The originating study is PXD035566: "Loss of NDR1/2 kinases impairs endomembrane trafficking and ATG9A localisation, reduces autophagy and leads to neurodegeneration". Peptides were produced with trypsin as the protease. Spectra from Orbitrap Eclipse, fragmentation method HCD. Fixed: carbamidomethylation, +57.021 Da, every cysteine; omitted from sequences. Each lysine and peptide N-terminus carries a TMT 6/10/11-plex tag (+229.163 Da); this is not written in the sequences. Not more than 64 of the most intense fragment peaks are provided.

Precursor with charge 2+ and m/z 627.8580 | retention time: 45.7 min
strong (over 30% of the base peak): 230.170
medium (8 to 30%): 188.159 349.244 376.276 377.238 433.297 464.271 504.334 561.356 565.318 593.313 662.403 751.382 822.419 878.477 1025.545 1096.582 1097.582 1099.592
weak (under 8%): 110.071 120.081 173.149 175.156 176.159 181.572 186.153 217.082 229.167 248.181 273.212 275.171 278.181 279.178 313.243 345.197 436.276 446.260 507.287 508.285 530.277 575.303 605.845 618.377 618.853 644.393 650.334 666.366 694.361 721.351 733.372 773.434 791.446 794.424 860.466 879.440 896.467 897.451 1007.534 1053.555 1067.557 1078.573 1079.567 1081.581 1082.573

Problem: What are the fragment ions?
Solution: 376.28 -> y1 +K, 504.33 -> y2 +Q, 662.40 -> y4 +AS, 791.45 -> y5 +E, 878.48 -> y6 +S, 377.24 -> b1 +F, 464.27 -> b2 +S, 593.31 -> b3 +E, 751.38 -> b5 +AS, 879.44 -> b6 +Q, 644.39 -> y4-H2O, 773.43 -> y5-H2O, 860.47 -> y6-H2O, 446.26 -> b2-H2O, 575.30 -> b3-H2O, 733.37 -> b5-H2O, 349.24 -> a1, 436.28 -> a2, 565.32 -> a3, 618.85 -> prec-H2O++, 120.08 -> Imm-F, 230.17 -> tag ion

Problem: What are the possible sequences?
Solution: FSEASQK
Confidence: confident
Lower-ranked matches: none

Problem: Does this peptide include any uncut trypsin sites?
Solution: The peptide contains none.

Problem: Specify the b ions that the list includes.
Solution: b1, b2, b3, b5 and b6.

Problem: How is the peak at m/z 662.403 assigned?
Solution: Assignment for m/z 662.403: y4, i.e. the last 4 residues (ASQK), charge 1+.

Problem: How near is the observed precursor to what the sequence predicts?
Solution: The mass error is -0.6 ppm, as the calculated m/z is 627.8583.